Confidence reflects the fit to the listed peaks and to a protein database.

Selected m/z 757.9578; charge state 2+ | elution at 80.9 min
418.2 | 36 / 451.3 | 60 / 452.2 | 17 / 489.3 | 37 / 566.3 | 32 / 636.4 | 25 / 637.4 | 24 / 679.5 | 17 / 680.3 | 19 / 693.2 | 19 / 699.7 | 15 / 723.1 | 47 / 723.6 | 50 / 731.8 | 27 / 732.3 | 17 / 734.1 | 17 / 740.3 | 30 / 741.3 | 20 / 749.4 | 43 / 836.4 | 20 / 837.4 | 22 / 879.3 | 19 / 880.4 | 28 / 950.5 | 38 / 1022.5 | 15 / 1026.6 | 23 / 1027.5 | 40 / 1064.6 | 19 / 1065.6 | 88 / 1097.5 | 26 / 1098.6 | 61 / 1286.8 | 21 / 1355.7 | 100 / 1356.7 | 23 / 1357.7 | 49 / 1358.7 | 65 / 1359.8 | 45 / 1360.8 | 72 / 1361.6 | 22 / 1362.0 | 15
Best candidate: (tmtpro)-LAFAEIDK(tmtpro)
Certainty: confident
Molecular formula: C58[13C]14H117N11[15N]4O19
Calculated monoisotopic mass: 1513.9001 Da
Precursor error: +0.6 ppm
Share of listed intensity explained: 24%
Bonds covered: 6 of 7
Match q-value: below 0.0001
Protein match: Ribosome maturation factor RimP (rimP, A0A291QH75)
Position in protein: 141-148
Organism: Streptomyces formicae
Order not fixed by the main ion series: A4-E5
Peak annotations: 451.3 is y1 +K(tmtpro), 566.3 is y2 +D, 679.5 is y3 +I, 879.3 is y5 +AE, 1026.6 is y6 +F, 1097.5 is y7 +A, 418.2 is b1 +(tmtpro)-L, 489.3 is b2 +A, 636.4 is b3 +F, 836.4 is b5 +AE, 1064.6 is b7 +ID, 452.2 is y1 isotope

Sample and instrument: The sample under study is from Streptomyces formicae. Recorded for this sample: material: whole-cell biomass; medium: SFM agar; time: 5 days growth. Digestion of the proteins employed trypsin. Tandem mass spectra were obtained on Orbitrap Eclipse by means of CID fragmentation. MS2 resolution: low (0.5 m/z tolerance).